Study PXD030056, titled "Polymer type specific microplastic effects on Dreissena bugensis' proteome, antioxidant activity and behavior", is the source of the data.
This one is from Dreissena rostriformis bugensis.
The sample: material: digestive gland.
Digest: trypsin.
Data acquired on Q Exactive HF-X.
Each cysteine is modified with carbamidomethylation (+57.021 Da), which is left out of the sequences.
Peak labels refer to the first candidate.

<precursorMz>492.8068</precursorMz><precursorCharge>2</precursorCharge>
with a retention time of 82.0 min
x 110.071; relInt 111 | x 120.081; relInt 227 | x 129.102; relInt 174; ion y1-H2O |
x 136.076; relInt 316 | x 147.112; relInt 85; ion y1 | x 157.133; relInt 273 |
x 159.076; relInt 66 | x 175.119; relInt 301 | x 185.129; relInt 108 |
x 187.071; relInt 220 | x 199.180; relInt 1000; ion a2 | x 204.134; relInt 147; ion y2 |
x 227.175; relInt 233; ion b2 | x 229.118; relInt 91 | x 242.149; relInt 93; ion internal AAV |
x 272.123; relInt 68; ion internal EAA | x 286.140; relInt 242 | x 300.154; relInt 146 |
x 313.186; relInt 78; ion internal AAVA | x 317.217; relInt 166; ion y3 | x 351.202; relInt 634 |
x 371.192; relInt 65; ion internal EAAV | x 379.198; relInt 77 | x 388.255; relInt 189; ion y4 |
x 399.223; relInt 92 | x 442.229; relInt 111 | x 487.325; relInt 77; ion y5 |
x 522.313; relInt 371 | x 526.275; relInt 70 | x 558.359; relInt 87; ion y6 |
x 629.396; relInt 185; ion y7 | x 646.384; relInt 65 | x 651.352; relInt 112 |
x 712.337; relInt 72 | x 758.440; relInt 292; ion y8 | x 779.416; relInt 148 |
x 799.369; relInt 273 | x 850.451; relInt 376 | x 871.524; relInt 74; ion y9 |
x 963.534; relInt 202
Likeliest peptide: LLEAAVALGK
ID confidence: 99%
Modified residues: none | Calculated monoisotopic mass: 983.6015 Da | Precursor mass error: -2.5 ppm | Explained intensity: 39% | Protein: aralkylamine N-acetyltransferase (DPMN_120895, A0A9D4GLN2) | Position in protein: 200-209 | Observed mass: 983.599 Da | Order not fixed by the main ion series: none